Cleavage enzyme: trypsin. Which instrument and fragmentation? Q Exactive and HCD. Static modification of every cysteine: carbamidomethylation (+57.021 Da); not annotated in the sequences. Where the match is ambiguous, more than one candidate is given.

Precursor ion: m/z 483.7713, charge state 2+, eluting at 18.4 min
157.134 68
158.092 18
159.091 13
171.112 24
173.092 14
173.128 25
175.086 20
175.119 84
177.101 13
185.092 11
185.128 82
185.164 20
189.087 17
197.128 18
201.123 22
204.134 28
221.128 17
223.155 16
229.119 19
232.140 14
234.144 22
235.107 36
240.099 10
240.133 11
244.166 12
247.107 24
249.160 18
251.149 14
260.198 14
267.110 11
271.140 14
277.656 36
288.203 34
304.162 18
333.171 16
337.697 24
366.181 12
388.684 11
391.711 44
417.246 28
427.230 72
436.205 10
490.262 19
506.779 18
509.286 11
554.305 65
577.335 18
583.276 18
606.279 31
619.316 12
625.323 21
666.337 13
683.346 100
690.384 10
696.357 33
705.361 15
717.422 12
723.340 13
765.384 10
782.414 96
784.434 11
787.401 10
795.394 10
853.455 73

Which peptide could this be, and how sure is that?
IAVEHLER (confidence 99%)

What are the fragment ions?
- a2, 157.134
- y1-NH3, 158.092
- int(AV), 171.112
- y1, 175.119
- b2, 185.128
- int(VE-CO), 201.123
- int(HL-CO), 223.155
- int(VE), 229.119
- int(HL), 251.149
- int(EH), 267.110
- y4²⁺, 277.656
- y2, 304.162
- y5-H2O²⁺, 333.171
- y6²⁺, 391.711
- y3, 417.246
- y7²⁺, 427.230
- y4, 554.305
- y5, 683.346
- y6-NH3, 765.384
- y6, 782.414
- y7, 853.455

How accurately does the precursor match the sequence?
The calculated m/z equals 483.7720; accordingly, the error equals -1.4 ppm.

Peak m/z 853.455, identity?
m/z 853.455 is y7: the last 7 residues (AVEHLER), charge 1+.

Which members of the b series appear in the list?
b2.

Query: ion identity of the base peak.
The ion at m/z 683.346 is y5, corresponding to the last 5 residues (EHLER), charge 1+.